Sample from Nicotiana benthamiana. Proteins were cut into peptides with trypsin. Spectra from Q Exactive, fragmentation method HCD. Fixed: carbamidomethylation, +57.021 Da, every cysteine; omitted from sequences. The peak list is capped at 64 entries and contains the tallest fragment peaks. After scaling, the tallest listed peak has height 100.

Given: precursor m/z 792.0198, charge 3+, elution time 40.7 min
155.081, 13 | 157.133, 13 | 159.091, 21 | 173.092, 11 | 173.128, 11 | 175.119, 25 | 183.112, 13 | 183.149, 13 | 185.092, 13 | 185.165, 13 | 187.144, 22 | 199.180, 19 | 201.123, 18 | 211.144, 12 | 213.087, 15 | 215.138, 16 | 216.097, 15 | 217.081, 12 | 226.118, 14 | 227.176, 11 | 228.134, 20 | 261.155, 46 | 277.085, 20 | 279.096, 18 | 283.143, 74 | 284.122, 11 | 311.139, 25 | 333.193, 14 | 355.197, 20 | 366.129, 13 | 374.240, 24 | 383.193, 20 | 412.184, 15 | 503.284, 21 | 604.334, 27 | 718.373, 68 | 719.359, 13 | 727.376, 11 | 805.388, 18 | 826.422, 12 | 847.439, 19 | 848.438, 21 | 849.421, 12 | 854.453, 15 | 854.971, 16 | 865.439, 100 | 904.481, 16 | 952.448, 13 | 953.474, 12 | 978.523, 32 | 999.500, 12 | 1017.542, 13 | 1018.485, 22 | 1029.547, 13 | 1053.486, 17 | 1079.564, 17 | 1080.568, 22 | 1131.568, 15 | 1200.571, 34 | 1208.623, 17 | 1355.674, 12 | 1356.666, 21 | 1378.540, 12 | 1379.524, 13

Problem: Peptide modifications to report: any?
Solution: Yes, it has oxidation on M9.

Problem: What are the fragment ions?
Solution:
m/z 261.155: y2
m/z 374.240: y3
m/z 503.284: y4
m/z 604.334: y5
m/z 718.373: y6
m/z 865.439: y7
m/z 978.523: y8
m/z 1079.564: y9
m/z 1208.623: y10
m/z 1355.674: y11
m/z 311.139: b2
m/z 412.184: b3
m/z 847.439: y7-H2O
m/z 1378.540: b11-H2O
m/z 283.143: a2
m/z 848.438: y7-H2O M+1
m/z 1080.568: y9 M+1

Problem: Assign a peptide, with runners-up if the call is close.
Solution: FYTTDFDEM[Oxidation]ETLFNTEINK (near certain)

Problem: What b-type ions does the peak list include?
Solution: b2 and b3.

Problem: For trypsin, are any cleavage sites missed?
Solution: No site was missed.